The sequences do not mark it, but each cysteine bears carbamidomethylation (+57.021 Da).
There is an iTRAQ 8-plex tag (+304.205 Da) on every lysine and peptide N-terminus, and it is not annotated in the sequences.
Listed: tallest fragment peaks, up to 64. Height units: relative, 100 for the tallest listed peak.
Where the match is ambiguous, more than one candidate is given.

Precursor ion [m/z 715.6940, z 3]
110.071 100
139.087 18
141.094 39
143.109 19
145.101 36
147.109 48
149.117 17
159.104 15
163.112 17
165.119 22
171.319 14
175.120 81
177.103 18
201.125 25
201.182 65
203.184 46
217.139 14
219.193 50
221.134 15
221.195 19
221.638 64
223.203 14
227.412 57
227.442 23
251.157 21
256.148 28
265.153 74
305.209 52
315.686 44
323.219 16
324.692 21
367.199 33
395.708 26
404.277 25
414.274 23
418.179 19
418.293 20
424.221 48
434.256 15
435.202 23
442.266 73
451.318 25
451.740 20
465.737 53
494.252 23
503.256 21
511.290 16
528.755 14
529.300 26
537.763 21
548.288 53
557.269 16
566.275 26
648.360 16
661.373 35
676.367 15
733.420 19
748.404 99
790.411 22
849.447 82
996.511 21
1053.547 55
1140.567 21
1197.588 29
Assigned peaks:
175.12	y(1) +R
435.20	y(3) +ME
548.29	y(4) +L
661.37	y(5) +L
748.40	y(6) +S
849.45	y(7) +T
996.51	y(8) +F
1053.55	y(9) +G
1140.57	y(10) +S
1197.59	y(11) +G
442.27	b(1) +H
221.64	b(1)^2
529.30	b(2) +S
265.15	b(2)^2
676.37	b(3) +F
367.20	b(4)^2 +G
790.41	b(5) +G
395.71	b(5)^2
424.22	b(6)^2 +G
503.26	b(8)^2 +TG
418.18	y(3)-17
511.29	b(2)-18
256.15	b(2)-18^2
465.74	b(7)-18^2
494.25	b(8)-18^2
537.76	b(9)-18^2
566.28	b(10)-18^2
414.27	a(1)
201.13	internal SL
110.07	immonium H
305.21	tag ion
Likeliest peptide: HSFGGGTGSGFTSLLMER (0.99)
Modified residues: only the fixed ones; Calculated monoisotopic mass: 2144.0627 Da; Matched intensity: 61%; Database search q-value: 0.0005; Neutral mass: 2144.060 Da; Termini: one end was not made by the enzyme; Stretches of unproven order: M16-E17

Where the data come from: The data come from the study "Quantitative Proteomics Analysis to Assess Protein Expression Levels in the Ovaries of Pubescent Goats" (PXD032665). The material is from Capra hircus. Recorded for this sample: strain: Anhui white goat; material: ovary; itraq mix: prepubertal and pubertal ovaries. Peptides were produced with trypsin as the protease. Spectra were acquired on Q Exactive HF.